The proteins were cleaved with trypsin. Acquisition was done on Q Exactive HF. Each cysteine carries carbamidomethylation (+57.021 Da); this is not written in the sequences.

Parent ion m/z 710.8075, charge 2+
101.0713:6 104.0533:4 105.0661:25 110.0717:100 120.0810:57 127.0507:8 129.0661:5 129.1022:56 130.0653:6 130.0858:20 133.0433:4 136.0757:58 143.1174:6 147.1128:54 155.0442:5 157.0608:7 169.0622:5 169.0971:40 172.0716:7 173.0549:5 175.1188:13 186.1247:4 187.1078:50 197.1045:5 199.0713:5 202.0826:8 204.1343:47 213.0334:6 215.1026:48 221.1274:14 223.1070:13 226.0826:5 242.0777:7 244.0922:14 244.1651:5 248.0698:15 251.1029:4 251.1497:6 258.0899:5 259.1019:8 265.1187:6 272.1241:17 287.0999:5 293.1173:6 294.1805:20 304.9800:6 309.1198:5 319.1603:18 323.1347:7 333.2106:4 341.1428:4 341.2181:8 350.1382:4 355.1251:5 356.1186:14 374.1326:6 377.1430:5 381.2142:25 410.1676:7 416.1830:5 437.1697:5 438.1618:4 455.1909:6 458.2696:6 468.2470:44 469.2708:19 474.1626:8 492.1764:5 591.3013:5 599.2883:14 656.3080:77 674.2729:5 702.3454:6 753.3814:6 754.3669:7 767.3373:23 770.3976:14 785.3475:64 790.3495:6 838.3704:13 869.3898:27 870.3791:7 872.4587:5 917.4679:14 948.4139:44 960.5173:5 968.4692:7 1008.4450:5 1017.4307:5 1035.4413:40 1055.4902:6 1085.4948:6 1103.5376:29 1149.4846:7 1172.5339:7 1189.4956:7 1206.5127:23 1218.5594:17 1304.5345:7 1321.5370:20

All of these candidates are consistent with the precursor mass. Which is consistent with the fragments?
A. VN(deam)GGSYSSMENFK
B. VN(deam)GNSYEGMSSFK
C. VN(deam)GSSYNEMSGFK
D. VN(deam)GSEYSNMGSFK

B
Compare the matched b and y ions: 8 for A, 14 for B, 7 for C and 8 for D.

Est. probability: 0.99
Peak labels: 104.0533 [imm(M)] | 120.0810 [imm(F)] | 129.1022 [y1-H2O] | 130.0858 [y1-NH3] | 136.0757 [imm(Y)] | 147.1128 [y1] | 172.0716 [internal GN] | 173.0549 [internal N(deam)G] | 187.1078 [a2] | 202.0826 [internal NS] | 215.1026 [b2] | 223.1070 [internal SY-CO] | 251.1029 [internal SY] | 259.1019 [internal GNS] | 272.1241 [b3] | 287.0999 [internal N(deam)GN] | 294.1805 [y2] | 374.1326 [internal N(deam)GNS] | 381.2142 [y3] | 437.1697 [internal SYEG] | 455.1909 [b5-H2O] | 468.2470 [y4] | 599.2883 [y5] | 656.3080 [y6] | 767.3373 [y7-H2O] | 785.3475 [y7] | 948.4139 [y8] | 1017.4307 [y9-H2O] | 1035.4413 [y9] | 1149.4846 [y10] | 1189.4956 [y11-NH3] | 1206.5127 [y11] | 1321.5370 [y12]